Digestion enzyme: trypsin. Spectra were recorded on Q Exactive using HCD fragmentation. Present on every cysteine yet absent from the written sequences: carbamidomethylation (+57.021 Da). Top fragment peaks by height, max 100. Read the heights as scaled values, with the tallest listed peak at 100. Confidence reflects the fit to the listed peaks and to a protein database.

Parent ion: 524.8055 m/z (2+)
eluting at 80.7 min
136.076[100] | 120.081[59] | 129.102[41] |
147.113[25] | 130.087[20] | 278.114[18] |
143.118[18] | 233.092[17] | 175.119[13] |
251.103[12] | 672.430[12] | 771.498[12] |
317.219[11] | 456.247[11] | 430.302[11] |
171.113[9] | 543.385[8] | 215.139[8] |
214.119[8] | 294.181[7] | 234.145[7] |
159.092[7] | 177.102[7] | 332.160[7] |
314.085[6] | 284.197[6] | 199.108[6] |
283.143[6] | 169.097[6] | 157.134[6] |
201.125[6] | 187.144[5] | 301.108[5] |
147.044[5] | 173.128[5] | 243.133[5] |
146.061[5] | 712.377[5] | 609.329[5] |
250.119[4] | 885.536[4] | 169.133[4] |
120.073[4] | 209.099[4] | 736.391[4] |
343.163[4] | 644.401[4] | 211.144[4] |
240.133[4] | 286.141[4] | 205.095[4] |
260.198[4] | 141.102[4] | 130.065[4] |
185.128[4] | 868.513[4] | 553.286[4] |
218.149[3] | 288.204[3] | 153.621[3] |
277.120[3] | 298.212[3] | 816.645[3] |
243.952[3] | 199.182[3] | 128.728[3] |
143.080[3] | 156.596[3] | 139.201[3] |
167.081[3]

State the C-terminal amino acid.
K, that is, lysine.

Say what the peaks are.
147.113: y1, 260.198: y2, 317.219: y3, 430.302: y4, 543.385: y5, 672.430: y6, 771.498: y7, 885.536: y8, 278.114: b2, 129.102: y1-18, 130.087: y1-17, 868.513: y8-17, 250.119: a2, 284.197: internal-LLG, 343.163: internal-NVE, 456.247: internal-NVEL, 136.076: immonium Y

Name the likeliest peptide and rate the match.
YNVELLGIK, almost certain

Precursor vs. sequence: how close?
The mass error is 0.0 ppm, as the calculated m/z is 524.8055.

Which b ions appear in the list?
b2.

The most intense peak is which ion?
Assignment for m/z 136.076: immonium Y, i.e. the immonium ion of tyrosine.

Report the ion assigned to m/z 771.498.
The peak at m/z 771.498 is y7: the last 7 residues (VELLGIK), charge 1+.